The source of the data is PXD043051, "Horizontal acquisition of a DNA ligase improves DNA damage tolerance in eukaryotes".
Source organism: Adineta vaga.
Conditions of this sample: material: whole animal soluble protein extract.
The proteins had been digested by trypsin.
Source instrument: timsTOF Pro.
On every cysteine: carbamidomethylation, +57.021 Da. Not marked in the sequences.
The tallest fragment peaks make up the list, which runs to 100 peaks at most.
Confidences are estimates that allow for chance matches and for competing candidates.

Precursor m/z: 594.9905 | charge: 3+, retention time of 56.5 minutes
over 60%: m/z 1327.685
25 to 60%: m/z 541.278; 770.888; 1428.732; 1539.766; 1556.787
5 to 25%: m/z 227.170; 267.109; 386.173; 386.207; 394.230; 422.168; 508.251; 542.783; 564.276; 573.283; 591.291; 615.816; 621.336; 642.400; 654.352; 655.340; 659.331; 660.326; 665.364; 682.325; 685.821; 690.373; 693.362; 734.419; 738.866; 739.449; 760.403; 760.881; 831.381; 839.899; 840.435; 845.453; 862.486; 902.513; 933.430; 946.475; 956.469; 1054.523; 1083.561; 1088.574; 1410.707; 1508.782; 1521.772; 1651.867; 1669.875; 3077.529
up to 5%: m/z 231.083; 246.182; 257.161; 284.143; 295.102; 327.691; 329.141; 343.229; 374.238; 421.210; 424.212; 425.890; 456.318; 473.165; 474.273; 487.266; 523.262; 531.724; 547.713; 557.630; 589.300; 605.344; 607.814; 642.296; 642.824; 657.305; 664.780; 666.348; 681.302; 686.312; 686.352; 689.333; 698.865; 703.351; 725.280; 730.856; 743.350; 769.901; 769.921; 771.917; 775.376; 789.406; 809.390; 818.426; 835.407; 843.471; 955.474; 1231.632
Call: LLQTPFKDWLHEQK [0.99]
Theoretical neutral mass: 1781.9465 Da
Mass error: +1.8 ppm
Explained intensity: 46%
Precursor neutral mass: 1781.950 Da
Ion assignments: y10 at 1327.69 | y11 at 1428.73 | y12-NH3 at 1539.77 | y4 at 541.28 | y12 at 1556.79 | y6 at 840.44 | y13 at 1669.88 | y11-H2O at 1410.71 | y8 at 1083.56 | y3-H2O at 386.21 | y5 at 654.35 | internal-LHEQ at 508.25 | b12 at 1508.78 | y10-H2O^2 at 655.34 | y13-H2O at 1651.87 | internal-HE at 267.11 | y9^2 at 615.82 | b11^2 at 690.37 | y4-H2O at 523.26 | y7 at 955.47 | y2-H2O at 257.16 | internal-TPFK at 474.27 | y12-H2O^2 at 769.90
Likely interfering peptide: TGEYPWPIVK, charge 2, m/z 595.32; its peaks: y2 at 246.18 | y4 at 456.32 | y5 at 642.40 | y6 at 739.45 | y7 at 902.51 | y9 at 1088.57